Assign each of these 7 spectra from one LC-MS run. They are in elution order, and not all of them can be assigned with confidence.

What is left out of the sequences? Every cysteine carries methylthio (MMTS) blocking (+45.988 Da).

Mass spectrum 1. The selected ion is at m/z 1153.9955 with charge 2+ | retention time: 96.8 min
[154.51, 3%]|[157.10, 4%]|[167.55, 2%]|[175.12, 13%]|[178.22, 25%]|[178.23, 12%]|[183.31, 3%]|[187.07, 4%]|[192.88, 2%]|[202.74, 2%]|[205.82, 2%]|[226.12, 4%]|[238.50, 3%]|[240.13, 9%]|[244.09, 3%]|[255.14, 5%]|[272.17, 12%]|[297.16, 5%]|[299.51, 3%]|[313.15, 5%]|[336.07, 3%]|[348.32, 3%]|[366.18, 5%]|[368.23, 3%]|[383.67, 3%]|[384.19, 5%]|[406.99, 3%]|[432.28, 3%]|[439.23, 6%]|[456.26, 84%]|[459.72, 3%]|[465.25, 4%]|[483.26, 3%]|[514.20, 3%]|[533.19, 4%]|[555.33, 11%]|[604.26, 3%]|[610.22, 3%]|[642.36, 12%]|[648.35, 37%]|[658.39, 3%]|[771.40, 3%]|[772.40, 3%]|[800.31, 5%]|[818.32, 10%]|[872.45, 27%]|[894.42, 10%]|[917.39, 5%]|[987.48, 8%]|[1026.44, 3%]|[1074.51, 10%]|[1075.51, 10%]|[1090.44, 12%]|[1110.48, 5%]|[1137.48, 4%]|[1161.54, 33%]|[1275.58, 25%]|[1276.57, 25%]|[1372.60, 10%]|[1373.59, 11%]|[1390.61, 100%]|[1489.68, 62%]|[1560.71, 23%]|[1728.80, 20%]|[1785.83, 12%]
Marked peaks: 175.12 is y1 +R, 272.17 is y2 +P, 456.26 is y4 +PS, 555.33 is y5 +V, 642.36 is y6 +S, 771.40 is y7 +E, 872.45 is y8 +T, 987.48 is y9 +D, 1074.51 is y10 +S, 1161.54 is y11 +S, 1275.58 is y12 +N, 1390.61 is y13 +N(+0.98), 1489.68 is y14 +V, 1560.71 is y15 +A, 1728.80 is y17 +PA, 1785.83 is y18 +G, 157.10 is b2 +VG, 818.32 is b9, 917.39 is b10 +V, 255.14 is y2-NH3, 439.23 is y4-NH3, 1372.60 is y13-H2O, 1373.59 is y13-NH3, 800.31 is b9-H2O, 187.07 is internal GE, 226.12 is internal GPA, 240.13 is internal PAA, 297.16 is internal GPAA, 313.15 is internal SGPA, 336.07 is internal GEC, 1075.51 is y10 isotope, 1276.57 is y12 isotope
ID: VGECSGPAAVN(+0.98)NSSDTESVPSPR (confidence 0.65); VGECSGPAAVNN(+0.98)SSDTESVPSPR (confidence 0.30)
The fragments leave the site open.

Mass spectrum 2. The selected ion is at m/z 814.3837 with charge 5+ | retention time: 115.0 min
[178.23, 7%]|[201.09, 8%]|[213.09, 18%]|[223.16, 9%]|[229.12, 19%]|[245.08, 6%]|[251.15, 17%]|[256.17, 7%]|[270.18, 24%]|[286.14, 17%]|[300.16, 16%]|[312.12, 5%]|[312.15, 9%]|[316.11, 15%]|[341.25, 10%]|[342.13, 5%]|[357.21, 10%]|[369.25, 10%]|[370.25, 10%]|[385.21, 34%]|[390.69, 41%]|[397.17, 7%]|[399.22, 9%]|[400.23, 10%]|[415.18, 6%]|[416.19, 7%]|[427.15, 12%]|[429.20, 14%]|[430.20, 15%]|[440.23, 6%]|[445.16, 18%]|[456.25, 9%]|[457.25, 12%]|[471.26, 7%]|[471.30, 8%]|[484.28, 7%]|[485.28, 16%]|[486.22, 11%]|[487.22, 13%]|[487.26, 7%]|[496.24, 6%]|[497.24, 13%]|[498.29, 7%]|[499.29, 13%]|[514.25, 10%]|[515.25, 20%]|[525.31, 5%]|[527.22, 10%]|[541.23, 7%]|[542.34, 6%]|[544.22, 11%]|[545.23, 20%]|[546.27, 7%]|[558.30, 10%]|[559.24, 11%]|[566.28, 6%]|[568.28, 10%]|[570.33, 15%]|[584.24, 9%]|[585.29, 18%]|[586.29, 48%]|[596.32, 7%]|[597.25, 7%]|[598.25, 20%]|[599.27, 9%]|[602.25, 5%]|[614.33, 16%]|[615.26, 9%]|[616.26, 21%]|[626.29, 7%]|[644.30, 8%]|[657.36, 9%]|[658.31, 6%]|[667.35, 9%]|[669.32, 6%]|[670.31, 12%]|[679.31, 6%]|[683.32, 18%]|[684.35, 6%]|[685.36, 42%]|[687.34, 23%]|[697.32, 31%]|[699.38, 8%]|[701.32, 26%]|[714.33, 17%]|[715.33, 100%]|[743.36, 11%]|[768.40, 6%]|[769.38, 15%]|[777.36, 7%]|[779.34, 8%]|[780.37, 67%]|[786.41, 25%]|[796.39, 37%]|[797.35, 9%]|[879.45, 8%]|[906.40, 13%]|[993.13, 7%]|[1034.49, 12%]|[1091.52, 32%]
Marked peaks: 683.32 is y6, 780.37 is y7 +P, 390.69 is y7++, 879.45 is y8 +V, 440.23 is y8++, 1091.52 is y10 +PD, 546.27 is y10++, 251.15 is b2 +HL, 777.36 is b6, 906.40 is b7 +E, 1034.49 is b8 +K, 566.28 is b9++ +P, 223.16 is a2
ID: HLESFYEKPPPGFIKEDETKPEDCIPDVPGNEHAR at M+1 (confidence 0.90)
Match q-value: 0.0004

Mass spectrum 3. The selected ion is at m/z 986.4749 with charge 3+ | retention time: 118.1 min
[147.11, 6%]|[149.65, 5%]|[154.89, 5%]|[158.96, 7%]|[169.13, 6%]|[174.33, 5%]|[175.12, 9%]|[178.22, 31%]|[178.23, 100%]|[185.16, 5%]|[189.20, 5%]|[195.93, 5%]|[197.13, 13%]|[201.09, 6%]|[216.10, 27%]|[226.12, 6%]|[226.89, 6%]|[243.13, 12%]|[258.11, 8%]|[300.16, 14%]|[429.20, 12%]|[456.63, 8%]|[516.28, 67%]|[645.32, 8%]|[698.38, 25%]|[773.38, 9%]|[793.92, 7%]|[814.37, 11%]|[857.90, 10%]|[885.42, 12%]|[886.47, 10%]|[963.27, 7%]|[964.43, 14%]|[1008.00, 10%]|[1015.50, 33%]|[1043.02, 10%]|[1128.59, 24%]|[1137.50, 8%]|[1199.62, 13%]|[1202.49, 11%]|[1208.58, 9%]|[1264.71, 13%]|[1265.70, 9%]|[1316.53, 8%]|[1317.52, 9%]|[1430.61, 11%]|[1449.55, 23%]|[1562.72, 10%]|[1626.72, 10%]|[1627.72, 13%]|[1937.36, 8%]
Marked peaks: 147.11 is y1 +K, 516.28 is y5, 645.32 is y6 +E, 773.38 is y7 +Q, 886.47 is y8 +I, 1015.50 is y9 +E, 1128.59 is y10 +I, 1199.62 is y11 +A, 300.16 is b3 +GEI, 429.20 is b4 +E
ID: GEIEIESDAPMKEQEAAIEIQEPSANK at M+1 (confidence 0.90)
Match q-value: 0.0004

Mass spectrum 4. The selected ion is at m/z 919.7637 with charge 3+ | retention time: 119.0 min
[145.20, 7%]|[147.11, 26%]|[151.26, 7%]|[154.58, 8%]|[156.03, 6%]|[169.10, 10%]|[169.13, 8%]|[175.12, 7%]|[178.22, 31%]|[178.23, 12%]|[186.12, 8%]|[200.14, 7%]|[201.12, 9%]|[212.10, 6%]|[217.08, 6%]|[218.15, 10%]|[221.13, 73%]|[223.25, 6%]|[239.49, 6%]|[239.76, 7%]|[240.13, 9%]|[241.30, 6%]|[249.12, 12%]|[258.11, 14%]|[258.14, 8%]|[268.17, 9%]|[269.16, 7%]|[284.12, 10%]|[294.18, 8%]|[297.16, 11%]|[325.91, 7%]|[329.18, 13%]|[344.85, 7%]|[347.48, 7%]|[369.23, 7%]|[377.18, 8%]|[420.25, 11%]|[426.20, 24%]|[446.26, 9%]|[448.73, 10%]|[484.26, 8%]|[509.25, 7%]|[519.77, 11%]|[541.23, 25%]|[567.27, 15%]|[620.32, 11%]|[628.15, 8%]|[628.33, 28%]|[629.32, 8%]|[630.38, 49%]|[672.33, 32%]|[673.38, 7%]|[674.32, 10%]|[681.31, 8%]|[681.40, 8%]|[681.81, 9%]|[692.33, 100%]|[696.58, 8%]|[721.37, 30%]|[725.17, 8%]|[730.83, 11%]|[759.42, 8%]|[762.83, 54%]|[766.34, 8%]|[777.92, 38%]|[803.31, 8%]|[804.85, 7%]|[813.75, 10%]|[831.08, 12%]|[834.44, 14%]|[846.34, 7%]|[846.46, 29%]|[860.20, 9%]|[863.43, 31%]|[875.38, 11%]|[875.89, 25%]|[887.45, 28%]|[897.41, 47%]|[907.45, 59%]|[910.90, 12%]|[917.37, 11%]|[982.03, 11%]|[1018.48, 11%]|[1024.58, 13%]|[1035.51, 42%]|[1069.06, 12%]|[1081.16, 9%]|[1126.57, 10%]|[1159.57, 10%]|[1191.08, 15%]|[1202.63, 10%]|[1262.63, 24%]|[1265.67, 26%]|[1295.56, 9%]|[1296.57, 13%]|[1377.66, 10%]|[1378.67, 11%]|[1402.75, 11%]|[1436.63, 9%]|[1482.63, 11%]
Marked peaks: 147.11 is y1 +K, 218.15 is y2 +A, 446.26 is y4 +VE, 620.32 is y6 +SS, 721.37 is y7 +T, 907.45 is y8 +W, 1035.51 is y9 +Q, 1262.63 is y12 +GGI, 1377.66 is y13 +D, 377.18 is b3 +KM(+15.99)T, 692.33 is b6 +SEV, 804.85 is b15++, 200.14 is y2-H2O, 201.12 is y2-NH3, 329.18 is y3-H2O, 258.14 is y5-H2O++, 1018.48 is y9-NH3, 509.25 is y9-H2O++, 875.89 is y16-H2O++, 628.33 is b6-CH4SO, 674.32 is b6-H2O, 681.31 is b12-H2O++, 681.81 is b12-NH3++, 1296.57 is b24-H2O++, 268.17 is internal VPA, 297.16 is internal PAQ, 426.20 is internal PAQE, 541.23 is internal PAQED, 1378.67 is y13 isotope
ID: KM(+15.99)TSEVPAQEDFDGGIQWTSSVEAK at M+1 (confidence 0.99)
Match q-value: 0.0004

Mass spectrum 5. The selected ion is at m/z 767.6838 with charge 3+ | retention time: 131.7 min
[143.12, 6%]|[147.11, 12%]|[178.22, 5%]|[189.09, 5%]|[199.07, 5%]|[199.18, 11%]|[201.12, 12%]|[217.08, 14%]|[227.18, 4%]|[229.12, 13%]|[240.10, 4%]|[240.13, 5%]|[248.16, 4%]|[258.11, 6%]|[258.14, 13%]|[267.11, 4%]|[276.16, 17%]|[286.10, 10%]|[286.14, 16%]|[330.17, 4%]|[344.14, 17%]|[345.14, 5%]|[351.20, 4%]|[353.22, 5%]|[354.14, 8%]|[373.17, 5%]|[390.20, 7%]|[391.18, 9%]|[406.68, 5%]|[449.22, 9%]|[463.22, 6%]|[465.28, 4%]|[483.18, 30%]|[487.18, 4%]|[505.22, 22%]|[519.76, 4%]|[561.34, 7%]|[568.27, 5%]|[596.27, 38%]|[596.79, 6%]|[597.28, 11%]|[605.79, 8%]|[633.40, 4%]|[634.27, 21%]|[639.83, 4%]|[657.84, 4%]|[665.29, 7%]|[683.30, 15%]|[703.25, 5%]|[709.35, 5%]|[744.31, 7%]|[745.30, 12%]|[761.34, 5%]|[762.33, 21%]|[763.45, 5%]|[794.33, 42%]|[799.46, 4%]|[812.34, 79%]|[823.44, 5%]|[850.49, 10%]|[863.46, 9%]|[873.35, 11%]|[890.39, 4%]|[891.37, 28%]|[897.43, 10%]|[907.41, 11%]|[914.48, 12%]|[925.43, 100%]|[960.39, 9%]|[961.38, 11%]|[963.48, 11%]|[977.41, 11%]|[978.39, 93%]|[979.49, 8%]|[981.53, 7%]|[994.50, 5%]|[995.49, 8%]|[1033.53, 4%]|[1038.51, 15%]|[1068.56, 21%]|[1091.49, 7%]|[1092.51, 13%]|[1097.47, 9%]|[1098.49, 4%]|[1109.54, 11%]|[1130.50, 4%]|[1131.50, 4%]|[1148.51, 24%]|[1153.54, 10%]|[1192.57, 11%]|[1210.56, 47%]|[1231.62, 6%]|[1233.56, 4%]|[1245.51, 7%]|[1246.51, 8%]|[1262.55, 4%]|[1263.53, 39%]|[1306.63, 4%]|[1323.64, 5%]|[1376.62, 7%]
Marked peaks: 147.11 is y1 +K, 276.16 is y2 +E, 390.20 is y3 +N, 505.22 is y4 +N(+0.98), 634.27 is y5 +E, 762.33 is y6 +Q, 891.37 is y7 +E, 978.39 is y8 +S, 1091.49 is y9 +L, 1148.51 is y10 +G, 1263.53 is y11 +D, 1376.62 is y12 +I, 217.08 is b2 +SE, 354.14 is b3 +H, 483.18 is b4 +E, 596.27 is b5 +I, 683.30 is b6 +S, 812.34 is b7 +E, 406.68 is b7++, 925.43 is b8 +I, 463.22 is b8++, 1038.51 is b9 +I, 519.76 is b9++, 1153.54 is b10 +D, 1210.56 is b11 +G, 1323.64 is b12 +L, 258.14 is y2-H2O, 373.17 is y3-NH3, 744.31 is y6-H2O, 745.30 is y6-NH3, 873.35 is y7-H2O, 960.39 is y8-H2O, 961.38 is y8-NH3, 1130.50 is y10-H2O, 1245.51 is y11-H2O, 1246.51 is y11-NH3, 199.07 is b2-H2O, 665.29 is b6-H2O, 794.33 is b7-H2O, 907.41 is b8-H2O, 568.27 is b10-H2O++, 890.39 is b16-NH3++, 189.09 is a2, 897.43 is a8, 199.18 is internal II-CO, 201.12 is internal IS, 227.18 is internal II, 229.12 is internal ID, 240.10 is internal EQ-H2O, 258.11 is internal EQ, 267.11 is internal EH, 286.14 is internal IDG, 330.17 is internal EIS, 345.14 is internal SEQ, 487.18 is internal QEN(+0.98)N, 1131.50 is y10-H2O isotope
ID: SEHEISEIIDGLSEQEN(+0.98)NEK (confidence 0.70); SEHEISEIIDGLSEQENN(+0.98)EK (confidence 0.25)
The fragments leave the site open.

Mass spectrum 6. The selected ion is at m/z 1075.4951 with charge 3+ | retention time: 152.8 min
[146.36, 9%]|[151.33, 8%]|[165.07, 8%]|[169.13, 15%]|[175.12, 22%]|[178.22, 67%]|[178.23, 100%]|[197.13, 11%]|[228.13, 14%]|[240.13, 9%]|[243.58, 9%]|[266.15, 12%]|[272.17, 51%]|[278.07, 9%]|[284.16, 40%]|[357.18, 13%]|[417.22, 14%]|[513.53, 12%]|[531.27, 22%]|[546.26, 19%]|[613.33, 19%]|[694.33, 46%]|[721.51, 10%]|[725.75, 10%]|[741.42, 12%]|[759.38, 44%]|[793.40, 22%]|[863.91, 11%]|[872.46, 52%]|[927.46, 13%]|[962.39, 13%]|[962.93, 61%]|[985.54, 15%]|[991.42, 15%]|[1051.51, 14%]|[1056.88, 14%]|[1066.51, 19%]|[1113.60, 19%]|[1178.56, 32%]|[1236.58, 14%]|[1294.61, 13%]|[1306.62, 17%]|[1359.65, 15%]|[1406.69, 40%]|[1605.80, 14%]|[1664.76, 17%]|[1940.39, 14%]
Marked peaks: 175.12 is y1 +R, 417.22 is y3 +NQ, 546.26 is y4 +E, 759.38 is y6 +NV, 872.46 is y7 +L, 985.54 is y8 +L, 1113.60 is y9 +Q, 284.16 is b3-H2O
ID: TSLVASQDCTPLGSNMSDQEQLLNVENQR at M+1 (confidence 0.90)
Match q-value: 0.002

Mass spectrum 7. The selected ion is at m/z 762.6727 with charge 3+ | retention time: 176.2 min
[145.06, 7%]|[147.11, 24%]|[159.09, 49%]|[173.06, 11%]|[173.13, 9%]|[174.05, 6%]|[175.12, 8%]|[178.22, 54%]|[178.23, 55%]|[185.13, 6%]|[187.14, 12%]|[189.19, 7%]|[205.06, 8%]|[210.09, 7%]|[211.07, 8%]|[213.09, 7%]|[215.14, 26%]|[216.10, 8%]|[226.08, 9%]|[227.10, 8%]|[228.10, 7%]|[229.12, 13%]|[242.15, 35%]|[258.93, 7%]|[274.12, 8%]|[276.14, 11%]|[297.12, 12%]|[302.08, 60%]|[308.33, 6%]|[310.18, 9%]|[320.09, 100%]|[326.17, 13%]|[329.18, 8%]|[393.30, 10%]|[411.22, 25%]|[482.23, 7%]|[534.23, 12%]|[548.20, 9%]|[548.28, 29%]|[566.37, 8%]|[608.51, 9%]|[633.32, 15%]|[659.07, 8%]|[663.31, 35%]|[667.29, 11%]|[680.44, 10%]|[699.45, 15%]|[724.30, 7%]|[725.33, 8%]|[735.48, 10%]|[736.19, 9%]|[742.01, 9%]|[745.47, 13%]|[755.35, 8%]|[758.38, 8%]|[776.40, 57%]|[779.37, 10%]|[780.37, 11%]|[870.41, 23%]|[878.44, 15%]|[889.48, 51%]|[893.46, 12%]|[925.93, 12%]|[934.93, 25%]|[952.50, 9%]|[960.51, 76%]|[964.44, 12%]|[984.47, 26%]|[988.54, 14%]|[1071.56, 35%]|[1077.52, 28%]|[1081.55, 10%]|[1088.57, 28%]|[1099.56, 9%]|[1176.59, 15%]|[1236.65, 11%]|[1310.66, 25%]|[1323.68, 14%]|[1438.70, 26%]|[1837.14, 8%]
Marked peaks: 147.11 is y1 +K, 310.18 is y2 +Y, 411.22 is y3 +T, 548.28 is y4 +H, 663.31 is y5 +D, 776.40 is y6 +L, 889.48 is y7 +I, 960.51 is y8 +A, 1088.57 is y9 +Q, 173.06 is b2 +N(+0.98)G, 320.09 is b3 +M(+15.99), 548.20 is b5 +VE, 758.38 is y6-H2O, 1071.56 is y9-NH3, 302.08 is b3-H2O, 145.06 is a2, 185.13 is internal AI, 205.06 is internal GM(+15.99), 229.12 is internal VE, 276.14 is internal FQ, 159.09 is immonium W
ID: N(+0.98)GM(+15.99)VEDWDSFQAILDHTYK (confidence 0.95)
Error: +0.7 ppm

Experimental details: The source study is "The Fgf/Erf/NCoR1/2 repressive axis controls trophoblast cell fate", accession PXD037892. Organism of origin: Mus musculus. The study asks how Fgf/Erk signalling inhibition in mouse trophoblast stem cells turns the repressor Erf into a partner of the NCoR1/2 co-repressor complex to drive differentiation. Flag-tagged Erf or Tbl1x was pulled down from nuclear extracts of PD0325901-treated cells and interactors were identified by mass spectrometry. These two runs are Tbl1x-3xFlag pull-downs after PD treatment. Anti-FLAG M2 co-immunoprecipitation from nuclear extracts of Tbl1x-3xFlag trophoblast stem cells; on-bead trypsin/LysC digestion; nano RSLC coupled to Orbitrap Fusion Lumos or Q Exactive HF. Conditions of this sample: strain: TSGFP trophoblast stem cell line; material: trophoblast stem cells; genotype: Tbl1x-3xFlag overexpression; treatment: PD0325901; dose: 3 µM; extract: anti-FLAG co-immunoprecipitation of nuclear extract, on-bead digest; method: Orbitrap Fusion Lumos. The proteins underwent trypsin digestion. The method of fragmentation was HCD.